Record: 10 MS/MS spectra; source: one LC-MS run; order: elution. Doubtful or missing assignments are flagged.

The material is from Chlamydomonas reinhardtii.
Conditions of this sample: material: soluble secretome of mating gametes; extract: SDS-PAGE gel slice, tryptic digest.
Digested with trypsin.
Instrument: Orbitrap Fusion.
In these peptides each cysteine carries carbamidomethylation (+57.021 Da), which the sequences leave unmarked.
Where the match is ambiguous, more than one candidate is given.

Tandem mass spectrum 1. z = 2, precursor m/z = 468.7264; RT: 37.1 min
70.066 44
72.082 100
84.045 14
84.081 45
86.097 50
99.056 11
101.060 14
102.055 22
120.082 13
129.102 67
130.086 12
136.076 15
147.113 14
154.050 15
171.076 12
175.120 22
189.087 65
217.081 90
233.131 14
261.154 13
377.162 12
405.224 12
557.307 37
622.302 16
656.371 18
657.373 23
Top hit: unassigned

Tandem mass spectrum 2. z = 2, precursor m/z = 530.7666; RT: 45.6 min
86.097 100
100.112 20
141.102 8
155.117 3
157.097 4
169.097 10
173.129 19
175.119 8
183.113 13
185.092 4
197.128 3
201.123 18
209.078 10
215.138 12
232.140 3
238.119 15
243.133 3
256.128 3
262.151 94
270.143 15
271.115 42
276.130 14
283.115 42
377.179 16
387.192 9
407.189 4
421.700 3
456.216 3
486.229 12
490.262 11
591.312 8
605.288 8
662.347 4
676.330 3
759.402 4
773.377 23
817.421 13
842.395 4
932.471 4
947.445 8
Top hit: LEQALEDSR
Estimated probability: 50%
Not ruled out: another sequence or form (50%)
Identified fragments: 175.119 -> y1, 262.151 -> y2, 377.179 -> y3, 947.445 -> y8, 243.133 -> b2, 215.138 -> a2, 86.097 -> Imm-L/I

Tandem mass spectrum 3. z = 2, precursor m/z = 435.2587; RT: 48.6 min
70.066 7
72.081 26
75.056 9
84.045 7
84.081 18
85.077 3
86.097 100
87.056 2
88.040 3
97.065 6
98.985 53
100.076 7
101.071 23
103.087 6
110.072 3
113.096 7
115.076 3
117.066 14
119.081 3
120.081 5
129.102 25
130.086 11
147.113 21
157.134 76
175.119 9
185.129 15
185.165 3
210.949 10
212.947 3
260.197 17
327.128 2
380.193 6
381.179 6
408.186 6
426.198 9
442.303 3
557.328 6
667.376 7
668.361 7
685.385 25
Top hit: IAAQEPLK
Estimated probability: 35%
Not ruled out: another sequence or form (65%)
Identified fragments: 147.113 -> y1, 260.197 -> y2, 685.385 -> y6, 185.129 -> b2, 129.102 -> y1-H2O, 130.086 -> y1-NH3, 667.376 -> y6-H2O, 668.361 -> y6-NH3, 157.134 -> a2, 426.198 -> int. AQEP, 70.066 -> Imm-P, 84.045 -> Imm-E-H2O, 84.081 -> Imm-K-NH3, 86.097 -> Imm-L/I, 101.071 -> Imm-Q

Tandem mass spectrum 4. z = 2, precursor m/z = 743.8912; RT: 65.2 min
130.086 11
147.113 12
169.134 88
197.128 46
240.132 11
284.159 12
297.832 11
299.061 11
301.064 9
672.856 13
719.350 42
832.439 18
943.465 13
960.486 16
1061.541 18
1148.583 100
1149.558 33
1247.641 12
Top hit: none found

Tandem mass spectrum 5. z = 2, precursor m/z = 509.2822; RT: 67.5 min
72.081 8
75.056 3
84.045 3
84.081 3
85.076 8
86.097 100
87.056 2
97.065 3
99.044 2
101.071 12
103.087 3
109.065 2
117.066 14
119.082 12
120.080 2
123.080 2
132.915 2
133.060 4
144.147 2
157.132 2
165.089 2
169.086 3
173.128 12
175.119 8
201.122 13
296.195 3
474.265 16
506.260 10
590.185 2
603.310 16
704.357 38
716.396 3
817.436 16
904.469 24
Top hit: unknown

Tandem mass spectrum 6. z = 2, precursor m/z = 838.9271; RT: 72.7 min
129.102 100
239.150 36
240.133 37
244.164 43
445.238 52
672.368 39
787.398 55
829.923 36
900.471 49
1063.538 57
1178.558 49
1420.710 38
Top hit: KGAYSGRPDINQQSR
Estimated probability: 60%
Not ruled out: another sequence or form (40%)
Identified fragments: 1420.710 -> y12, 239.150 -> b3-H2O, 240.133 -> b3-NH3, 829.923 -> prec-H2O++

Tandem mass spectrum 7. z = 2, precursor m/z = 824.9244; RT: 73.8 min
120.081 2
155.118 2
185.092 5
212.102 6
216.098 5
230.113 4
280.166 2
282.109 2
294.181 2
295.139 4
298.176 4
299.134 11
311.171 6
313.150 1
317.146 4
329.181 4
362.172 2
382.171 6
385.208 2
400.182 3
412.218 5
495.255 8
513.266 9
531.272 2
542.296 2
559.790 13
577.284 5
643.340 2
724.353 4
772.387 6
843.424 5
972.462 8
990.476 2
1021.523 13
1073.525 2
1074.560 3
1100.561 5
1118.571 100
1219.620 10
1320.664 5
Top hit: no confident match

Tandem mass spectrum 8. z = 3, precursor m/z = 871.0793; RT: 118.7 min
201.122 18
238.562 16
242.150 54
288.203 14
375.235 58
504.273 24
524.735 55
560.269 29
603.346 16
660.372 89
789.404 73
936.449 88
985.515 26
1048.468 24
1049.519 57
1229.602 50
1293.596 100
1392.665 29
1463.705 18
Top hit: unknown

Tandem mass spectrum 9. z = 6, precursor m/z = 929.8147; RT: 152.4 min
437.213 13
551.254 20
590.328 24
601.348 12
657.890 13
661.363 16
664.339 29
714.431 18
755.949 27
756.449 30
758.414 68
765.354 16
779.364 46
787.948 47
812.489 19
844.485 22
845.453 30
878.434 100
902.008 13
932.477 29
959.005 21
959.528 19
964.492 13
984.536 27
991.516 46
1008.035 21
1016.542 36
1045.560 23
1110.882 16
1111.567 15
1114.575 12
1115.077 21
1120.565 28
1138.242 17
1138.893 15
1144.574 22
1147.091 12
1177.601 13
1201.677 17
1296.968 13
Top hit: unassigned

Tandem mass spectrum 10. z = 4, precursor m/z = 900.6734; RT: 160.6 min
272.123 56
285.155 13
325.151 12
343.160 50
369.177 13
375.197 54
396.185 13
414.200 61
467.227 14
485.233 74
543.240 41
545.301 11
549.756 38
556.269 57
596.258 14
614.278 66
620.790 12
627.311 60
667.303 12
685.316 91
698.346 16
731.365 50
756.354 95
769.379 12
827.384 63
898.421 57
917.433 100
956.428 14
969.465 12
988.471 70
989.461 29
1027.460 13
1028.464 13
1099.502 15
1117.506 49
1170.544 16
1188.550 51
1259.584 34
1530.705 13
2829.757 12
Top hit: not identified